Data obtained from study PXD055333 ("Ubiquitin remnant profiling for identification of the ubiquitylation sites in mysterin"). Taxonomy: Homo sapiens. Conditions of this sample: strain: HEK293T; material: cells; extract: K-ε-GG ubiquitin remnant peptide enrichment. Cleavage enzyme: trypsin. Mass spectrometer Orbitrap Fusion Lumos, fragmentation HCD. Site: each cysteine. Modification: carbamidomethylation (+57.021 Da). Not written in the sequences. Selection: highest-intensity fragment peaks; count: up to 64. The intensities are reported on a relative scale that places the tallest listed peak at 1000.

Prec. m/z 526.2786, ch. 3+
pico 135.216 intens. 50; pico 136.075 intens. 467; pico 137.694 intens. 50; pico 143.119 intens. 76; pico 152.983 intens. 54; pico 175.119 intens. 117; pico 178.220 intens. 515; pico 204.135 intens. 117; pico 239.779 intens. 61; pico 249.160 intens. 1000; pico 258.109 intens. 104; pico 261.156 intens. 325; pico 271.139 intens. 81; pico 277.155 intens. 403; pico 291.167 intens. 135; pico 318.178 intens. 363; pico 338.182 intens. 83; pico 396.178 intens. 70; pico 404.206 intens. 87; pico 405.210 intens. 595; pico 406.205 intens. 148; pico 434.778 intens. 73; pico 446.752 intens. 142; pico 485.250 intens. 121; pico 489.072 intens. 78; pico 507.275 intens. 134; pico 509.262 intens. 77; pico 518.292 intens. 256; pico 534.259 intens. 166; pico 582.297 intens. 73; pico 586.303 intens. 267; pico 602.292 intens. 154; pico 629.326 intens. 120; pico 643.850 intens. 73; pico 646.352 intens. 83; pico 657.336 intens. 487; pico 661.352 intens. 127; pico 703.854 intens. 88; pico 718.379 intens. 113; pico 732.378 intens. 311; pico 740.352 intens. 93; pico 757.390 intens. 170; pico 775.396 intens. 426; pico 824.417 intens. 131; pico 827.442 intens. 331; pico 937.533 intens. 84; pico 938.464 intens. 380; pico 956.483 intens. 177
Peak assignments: y1 +R (175.119); y2 +Y (338.182); y3 +F (485.250); y4 +T (586.303); y5 +A (657.336); y7 +GL (827.442); y8 +E (956.483); y11++ +K[+114.0429]QH (732.378); b6++ (404.206); y10-H2O++ (602.292); Y immonium (136.075)
Peptide candidates:
1) IK[+114.0429]QHEGLATFYR: 0.99
Modified residues: a diglycine remnant of ubiquitin on K2; Chemical formula: C71H109N21O20; Calculated mass: 1575.8158 Da; Mass error: -1.1 ppm; Intensity explained: 27%; Cleavages seen: 9 of 11; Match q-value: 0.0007; Protein match: 2',5'-phosphodiesterase 12 (PDE12, Q6L8Q7); Location: 376-387; Species: Homo sapiens; Order not fixed by the main ion series: K2-H4